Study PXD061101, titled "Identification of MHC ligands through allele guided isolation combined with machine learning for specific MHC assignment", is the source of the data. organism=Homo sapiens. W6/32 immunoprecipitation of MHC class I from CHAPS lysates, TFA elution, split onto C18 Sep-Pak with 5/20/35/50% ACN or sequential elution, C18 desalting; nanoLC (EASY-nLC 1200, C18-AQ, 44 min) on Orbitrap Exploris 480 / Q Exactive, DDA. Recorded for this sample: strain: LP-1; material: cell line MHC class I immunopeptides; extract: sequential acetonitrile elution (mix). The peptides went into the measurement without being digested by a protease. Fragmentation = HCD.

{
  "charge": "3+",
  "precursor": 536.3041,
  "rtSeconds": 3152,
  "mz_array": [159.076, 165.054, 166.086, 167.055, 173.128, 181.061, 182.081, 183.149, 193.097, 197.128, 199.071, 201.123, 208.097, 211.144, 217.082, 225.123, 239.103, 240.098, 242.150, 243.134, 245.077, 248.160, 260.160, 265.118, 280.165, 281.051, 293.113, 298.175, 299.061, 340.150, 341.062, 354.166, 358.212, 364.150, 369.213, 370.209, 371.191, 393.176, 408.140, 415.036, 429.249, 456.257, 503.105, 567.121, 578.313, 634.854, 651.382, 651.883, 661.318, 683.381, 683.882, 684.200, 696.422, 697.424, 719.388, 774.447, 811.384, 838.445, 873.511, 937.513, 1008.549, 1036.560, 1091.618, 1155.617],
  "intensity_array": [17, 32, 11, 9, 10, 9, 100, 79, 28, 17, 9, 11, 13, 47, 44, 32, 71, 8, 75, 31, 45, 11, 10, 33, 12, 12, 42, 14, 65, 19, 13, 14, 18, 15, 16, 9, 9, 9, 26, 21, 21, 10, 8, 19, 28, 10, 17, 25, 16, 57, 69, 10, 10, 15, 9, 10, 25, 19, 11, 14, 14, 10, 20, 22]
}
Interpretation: IQPIFAVTSRM[Oxidation]VKT
Estimated probability: 0.99
Calculated mass: 1605.8912 Da | Intensity explained: 29% | Protein match: Integrin beta-2 (ITGB2, P05107) | Precursor neutral mass: 1605.890 Da
Peak identities: y2 (248.160); y7 (838.445); y8 (937.513); y9 (1008.549); y10 (1155.617); y10++ (578.313); y11++ (634.854); y12++ (683.381); b2 (242.150); y6-H2O (719.388); y7-CH4SO (774.447); y8-CH4SO (873.511); y10-CH4SO (1091.618); y12-CH4SO++ (651.382); b2-NH3 (225.123); y12-CH4SO++ isotope (651.883); y12++ isotope (683.882)